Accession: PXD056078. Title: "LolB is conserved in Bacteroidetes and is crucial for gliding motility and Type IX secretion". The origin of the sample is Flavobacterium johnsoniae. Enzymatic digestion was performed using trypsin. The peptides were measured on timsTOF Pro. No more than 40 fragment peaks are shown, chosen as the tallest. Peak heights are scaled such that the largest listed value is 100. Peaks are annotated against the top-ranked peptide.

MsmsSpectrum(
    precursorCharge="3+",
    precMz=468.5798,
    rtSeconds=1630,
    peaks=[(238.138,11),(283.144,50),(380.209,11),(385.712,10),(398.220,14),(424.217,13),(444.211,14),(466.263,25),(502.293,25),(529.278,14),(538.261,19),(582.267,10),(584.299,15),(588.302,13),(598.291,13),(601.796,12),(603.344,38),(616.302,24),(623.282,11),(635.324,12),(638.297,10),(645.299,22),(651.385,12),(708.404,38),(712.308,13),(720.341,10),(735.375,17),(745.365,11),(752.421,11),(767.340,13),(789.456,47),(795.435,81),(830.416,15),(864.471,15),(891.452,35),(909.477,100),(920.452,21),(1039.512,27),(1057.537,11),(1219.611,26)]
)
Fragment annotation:
909.477  y8
795.435  y7
708.404  y6
1039.512  y9-NH3
1219.611  y10
466.263  y4
920.452  b8-H2O
398.220  y7^2+
651.385  y5
601.796  y10-NH3^2+
First choice: AIYFNSGK[+57.0215]ATFK, 0.90
Chemical formula: C66H98N16O18
Calculated mass: 1402.7245 Da
Error: -4.9 ppm
Explained intensity: 40%
Cleavages seen: 6 of 11
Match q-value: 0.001
Measured neutral mass: 1402.718 Da
Residues the ladder does not order: A1-I2, Y3-F4, A9-K12